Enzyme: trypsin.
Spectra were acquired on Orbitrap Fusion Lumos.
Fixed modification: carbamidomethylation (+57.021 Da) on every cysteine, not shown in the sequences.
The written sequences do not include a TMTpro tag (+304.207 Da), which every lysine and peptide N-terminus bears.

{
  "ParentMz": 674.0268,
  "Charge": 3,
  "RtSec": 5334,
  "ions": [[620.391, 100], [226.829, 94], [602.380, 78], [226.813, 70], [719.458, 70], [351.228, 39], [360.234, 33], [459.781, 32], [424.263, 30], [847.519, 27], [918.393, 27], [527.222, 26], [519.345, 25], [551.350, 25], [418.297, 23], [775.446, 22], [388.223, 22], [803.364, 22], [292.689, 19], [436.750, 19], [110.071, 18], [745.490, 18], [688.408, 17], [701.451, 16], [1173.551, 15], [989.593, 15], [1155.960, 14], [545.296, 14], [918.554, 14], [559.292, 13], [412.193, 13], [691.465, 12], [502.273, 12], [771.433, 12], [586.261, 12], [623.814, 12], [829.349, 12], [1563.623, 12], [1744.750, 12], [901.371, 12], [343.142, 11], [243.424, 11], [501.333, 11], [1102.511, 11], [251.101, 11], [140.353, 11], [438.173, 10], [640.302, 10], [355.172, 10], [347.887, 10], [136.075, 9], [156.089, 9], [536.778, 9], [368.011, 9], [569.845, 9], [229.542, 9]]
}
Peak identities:
ion	m/z
y3+ +HQA	355.17
y4+ +G	412.19
y5+ +N[+0.9840]	527.22
y6+ +I	640.30
y7+ +Y	803.36
y8+ +D	918.39
y10+ +AI	1102.51
y11+ +A	1173.55
b1+ +I	418.30
b2+ +T	519.35
b3+ +T	620.39
b4+ +V	719.46
b5+ +Q	847.52
b6+ +A	918.55
b7+ +A	989.59
y8-NH3+	901.37
b2-H2O+	501.33
b3-H2O+	602.38
b4-H2O+	701.45
a4+	691.47
internal-N[+0.9840]GHQ	438.17
imm. H	110.07
imm. Y	136.08
Likeliest peptide: ITTVQAAIDYIN[+0.9840]GHQA (99%)
Modifications: deamidation on N12
Formula: C83[13C]7H143N21[15N]2O29
Calculated monoisotopic mass: 2019.0598 Da
Mass error: -0.6 ppm
Intensity explained: 46%
Bonds covered: 13 of 15
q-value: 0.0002
Neutral mass: 2019.059 Da
Order not fixed by the main ion series: H14-A16